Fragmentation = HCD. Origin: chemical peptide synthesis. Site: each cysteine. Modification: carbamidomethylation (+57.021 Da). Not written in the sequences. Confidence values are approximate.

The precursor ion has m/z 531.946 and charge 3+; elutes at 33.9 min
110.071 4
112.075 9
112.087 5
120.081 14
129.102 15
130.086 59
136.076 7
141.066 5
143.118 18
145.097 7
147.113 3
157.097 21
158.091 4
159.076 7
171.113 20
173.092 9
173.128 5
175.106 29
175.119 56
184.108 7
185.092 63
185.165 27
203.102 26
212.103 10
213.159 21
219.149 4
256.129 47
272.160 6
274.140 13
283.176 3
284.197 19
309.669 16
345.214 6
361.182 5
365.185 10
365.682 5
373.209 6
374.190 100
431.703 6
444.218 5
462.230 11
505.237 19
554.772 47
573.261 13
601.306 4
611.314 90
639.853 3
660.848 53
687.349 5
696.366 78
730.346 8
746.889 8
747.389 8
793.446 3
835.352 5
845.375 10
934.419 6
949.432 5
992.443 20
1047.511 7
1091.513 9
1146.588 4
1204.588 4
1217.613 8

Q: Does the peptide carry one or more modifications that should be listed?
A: None to report.

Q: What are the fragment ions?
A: {"374.190": "y6++", "611.314": "y10++", "696.366": "y12++", "185.092": "b2-H2O", "175.119": "y1", "660.848": "y11++", "554.772": "y9++", "256.129": "b3-H2O", "175.106": "a2", "185.165": "int. VL-CO", "203.102": "b2", "213.159": "int. VL", "992.443": "y8-NH3", "171.113": "int. AV", "505.237": "y8++", "284.197": "int. AVL", "143.118": "int. AV-CO", "309.669": "y5++", "120.081": "immonium F", "274.140": "b3", "462.230": "y4", "845.375": "y7-NH3", "365.185": "y6-H2O++", "1091.513": "y9-NH3", "173.092": "int. TA", "747.389": "y13++ M+1", "746.889": "y13++", "730.346": "y6-NH3", "145.097": "int. TA-CO", "431.703": "y7++", "272.160": "int. TAV", "345.214": "a4", "373.209": "b4", "112.087": "immonium R-NH3", "361.182": "y3", "444.218": "y4-H2O", "1204.588": "y10-NH3", "158.091": "y1-NH3", "601.306": "y5-NH3"}

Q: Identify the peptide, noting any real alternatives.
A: TTAVLVFDERTADR
Confidence in the match: 0.99